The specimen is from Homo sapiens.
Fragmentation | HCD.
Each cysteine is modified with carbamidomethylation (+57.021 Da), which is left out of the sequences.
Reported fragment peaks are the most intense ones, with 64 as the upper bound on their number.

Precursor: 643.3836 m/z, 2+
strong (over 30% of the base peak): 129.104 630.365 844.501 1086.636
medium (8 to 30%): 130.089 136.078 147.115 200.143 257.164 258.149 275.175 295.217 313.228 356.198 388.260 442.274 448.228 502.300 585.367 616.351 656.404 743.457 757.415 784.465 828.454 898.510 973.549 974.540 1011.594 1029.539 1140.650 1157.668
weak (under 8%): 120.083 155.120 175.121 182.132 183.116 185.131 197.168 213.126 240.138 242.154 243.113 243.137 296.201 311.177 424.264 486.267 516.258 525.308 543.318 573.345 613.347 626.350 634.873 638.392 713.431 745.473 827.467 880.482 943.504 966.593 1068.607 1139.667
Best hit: KALETIGANLQK (very strong)
PTMs: none
Share of listed intensity explained: 80%
Bonds covered: 11 of 11
Protein's organism: Homo sapiens
Neutral mass: 1284.753 Da
Fragment matches: y1 (147.115), y2 (275.175), y3 (388.260), y4 (502.300), y5 (573.345), y6 (630.365), y7 (743.457), y8 (844.501), y9 (973.549), y10 (1086.636), y11 (1157.668), b2 (200.143), b3 (313.228), b4 (442.274), b5 (543.318), b6 (656.404), b7 (713.431), b8 (784.465), b9 (898.510), b10 (1011.594), b11 (1139.667), y1-H2O (129.104), y1-NH3 (130.089), y2-H2O (257.164), y2-NH3 (258.149), y6-NH3 (613.347), y8-NH3 (827.467), y10-H2O (1068.607), y11-NH3 (1140.650), b2-H2O (182.132), b2-NH3 (183.116), b3-H2O (295.217), b3-NH3 (296.201), b4-H2O (424.264), b5-H2O (525.308), b6-H2O (638.392), prec-NH3++ (634.873), int. AL (185.131), int. LQ (242.154), int. GAN (243.113), int. LE (243.137), int. NLQ (356.198)